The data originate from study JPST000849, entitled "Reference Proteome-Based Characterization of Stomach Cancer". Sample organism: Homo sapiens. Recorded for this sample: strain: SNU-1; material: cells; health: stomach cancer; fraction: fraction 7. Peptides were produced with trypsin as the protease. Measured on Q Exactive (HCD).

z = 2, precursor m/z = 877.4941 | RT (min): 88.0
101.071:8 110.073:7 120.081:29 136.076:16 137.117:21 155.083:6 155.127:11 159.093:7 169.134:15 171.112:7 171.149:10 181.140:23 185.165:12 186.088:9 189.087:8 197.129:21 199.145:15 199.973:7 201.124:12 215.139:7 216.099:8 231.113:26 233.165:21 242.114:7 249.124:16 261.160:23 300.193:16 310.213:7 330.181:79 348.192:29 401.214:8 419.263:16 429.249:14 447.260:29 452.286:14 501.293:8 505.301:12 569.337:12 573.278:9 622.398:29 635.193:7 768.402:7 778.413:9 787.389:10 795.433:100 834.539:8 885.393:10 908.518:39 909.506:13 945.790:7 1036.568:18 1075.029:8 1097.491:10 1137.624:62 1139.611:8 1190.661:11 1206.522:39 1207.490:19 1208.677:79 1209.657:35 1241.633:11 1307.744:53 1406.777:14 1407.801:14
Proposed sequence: FTVVVATQLPESTSLR(+6) - 0.99
Modifications: a heavy SILAC label on R16
Formula: C72[13C]6H130N20O25
Error: +1.1 ppm
Share of listed intensity explained: 47%
Bonds covered: 9 of 15
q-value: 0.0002
Species: Homo sapiens
Measured neutral mass: 1752.974 Da
Order not shown by the fragments: F1-T2, V5-A6, P10-E11, S12-L15
Fragment matches:
y7: 795.433
b3-H2O: 330.181
y10: 1137.624
y8: 908.518
b4: 447.260
Imm-F: 120.081
b3: 348.192
b2-H2O: 231.113
y1: 181.140
y9: 1036.568
int TVV: 300.193
b2: 249.124
int VV: 199.145
b4-H2O: 429.249
y5: 569.337
int TV: 201.124
y11-H2O: 1190.661
int VV-CO: 171.149
y7-NH3: 778.413
Imm-Q: 101.071
int ST: 189.087
int VA: 171.112